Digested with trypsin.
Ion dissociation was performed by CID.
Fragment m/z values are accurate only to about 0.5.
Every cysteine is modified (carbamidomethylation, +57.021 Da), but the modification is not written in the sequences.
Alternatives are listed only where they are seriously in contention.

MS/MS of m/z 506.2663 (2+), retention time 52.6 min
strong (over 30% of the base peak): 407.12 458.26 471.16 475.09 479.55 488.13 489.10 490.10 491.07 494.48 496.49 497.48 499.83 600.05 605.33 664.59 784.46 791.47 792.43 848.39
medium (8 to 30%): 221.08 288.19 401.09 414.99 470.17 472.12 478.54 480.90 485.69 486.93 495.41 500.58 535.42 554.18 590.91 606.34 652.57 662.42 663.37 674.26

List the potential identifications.
YGGEFGLLR
Match probability: 99%

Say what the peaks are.
221.08 = b2; 288.19 = y2; 407.12 = b4; 458.26 = y4; 497.48 = precursor-H2O++; 554.18 = b5; 605.33 = y5; 606.34 = y5 isotope; 791.47 = y7; 792.43 = y7 isotope; 848.39 = y8